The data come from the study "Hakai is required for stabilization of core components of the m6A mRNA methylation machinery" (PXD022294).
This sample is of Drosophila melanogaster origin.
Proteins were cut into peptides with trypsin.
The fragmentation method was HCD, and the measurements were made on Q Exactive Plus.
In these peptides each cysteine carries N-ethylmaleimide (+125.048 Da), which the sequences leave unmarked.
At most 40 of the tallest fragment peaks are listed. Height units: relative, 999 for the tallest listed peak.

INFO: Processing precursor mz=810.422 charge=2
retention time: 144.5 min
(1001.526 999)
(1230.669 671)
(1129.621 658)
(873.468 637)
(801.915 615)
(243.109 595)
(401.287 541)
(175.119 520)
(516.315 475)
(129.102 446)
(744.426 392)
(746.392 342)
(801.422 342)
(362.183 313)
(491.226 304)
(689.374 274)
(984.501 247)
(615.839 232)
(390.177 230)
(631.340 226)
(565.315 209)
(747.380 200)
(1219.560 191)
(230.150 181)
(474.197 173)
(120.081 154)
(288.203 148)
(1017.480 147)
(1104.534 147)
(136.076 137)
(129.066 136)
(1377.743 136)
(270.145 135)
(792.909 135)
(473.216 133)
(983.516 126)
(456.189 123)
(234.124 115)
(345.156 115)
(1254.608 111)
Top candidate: GANFTKQELDDILR
Estimated probability: 0.99
Calculated mass: 1618.8315 Da | Matched intensity: 88% | Residues whose order the peaks leave open: G1-A2
Identified fragments:
imm(F)	120.081
b2	129.066
y1	175.119
int. TK	230.150
b3	243.109
y2	288.203
a4	362.183
b4	390.177
y3	401.287
b5-H2O	473.216
b5-NH3	474.197
b5	491.226
y4	516.315
y9(2+)	565.315
y10(2+)	615.839
y5	631.340
y11(2+)	689.374
y6	744.426
y12(2+)	746.392
b7	747.380
p-H2O(2+)	801.422
p-NH3(2+)	801.915
y7	873.468
y8-H2O	983.516
y8-NH3	984.501
y8	1001.526
b10	1104.534
y9	1129.621
b11	1219.560
y10	1230.669
y11	1377.743